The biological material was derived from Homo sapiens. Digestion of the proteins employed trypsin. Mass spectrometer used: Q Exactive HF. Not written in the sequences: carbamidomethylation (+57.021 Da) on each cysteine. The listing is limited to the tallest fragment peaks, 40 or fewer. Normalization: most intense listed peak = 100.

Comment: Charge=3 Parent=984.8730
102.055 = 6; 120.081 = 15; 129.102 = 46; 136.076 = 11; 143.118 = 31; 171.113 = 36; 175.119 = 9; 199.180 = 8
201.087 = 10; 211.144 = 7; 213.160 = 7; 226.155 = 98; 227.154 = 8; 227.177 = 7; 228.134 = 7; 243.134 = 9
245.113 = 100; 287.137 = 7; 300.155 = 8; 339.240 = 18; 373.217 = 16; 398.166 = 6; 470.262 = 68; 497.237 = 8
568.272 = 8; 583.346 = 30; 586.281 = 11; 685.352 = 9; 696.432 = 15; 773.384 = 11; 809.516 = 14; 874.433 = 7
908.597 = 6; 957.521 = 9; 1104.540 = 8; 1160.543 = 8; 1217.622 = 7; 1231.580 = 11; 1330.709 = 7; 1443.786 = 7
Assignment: VAEGTQVLELPFKGDDITMVLILPKPE, probability 0.90
Mods: none | Mass error: +1.4 ppm | Backbone bonds with an ion: 9 of 26 | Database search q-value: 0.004 | Protein match: Antithrombin-III (SERPINC1, P01008) | Residues: 295-321 | Species: Homo sapiens | Neutral mass: 2951.597 Da | Specificity: one end was not made by the enzyme
Explained peaks:
245.113 → y2
226.155 → internal-PK
470.262 → y4
171.113 → b2
143.118 → a2
583.346 → y5
339.240 → internal-LPK
120.081 → immonium F
696.432 → y6
809.516 → y7
586.281 → b6
201.087 → internal-AE
243.134 → internal-LE
685.352 → b7
300.155 → b3
568.272 → b6-H2O
199.180 → internal-LI-CO
211.144 → internal-LP
213.160 → internal-VL
287.137 → internal-GTQ
227.177 → internal-LI
228.134 → internal-QV
102.055 → immonium E